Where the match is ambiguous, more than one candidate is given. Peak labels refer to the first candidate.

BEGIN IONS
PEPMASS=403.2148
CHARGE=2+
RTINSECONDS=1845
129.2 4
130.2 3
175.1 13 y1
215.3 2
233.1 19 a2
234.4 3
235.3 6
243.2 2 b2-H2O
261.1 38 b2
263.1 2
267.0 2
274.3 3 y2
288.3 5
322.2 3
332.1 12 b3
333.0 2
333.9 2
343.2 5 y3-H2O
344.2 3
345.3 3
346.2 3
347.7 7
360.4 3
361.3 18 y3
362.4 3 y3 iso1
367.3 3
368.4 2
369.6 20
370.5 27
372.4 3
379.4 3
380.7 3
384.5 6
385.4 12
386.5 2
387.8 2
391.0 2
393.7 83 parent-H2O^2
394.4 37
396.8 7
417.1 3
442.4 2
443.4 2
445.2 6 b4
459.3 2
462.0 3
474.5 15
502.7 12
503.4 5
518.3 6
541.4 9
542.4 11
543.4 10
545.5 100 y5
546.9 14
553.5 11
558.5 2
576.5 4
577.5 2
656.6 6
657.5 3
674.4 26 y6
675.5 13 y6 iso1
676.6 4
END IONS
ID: MEALSVR (near certain)
Theoretical neutral mass: 804.4164 Da; Observed mass: 804.415 Da; Residues whose order the peaks leave open: none

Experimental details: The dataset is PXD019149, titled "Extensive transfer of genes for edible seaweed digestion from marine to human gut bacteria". Source organism: Bacteroides thetaiotaomicron. The enzyme used for digestion was trypsin. Mass spectrometer LTQ Orbitrap Classic, fragmentation CID. Fragment tolerance: 0.5 m/z.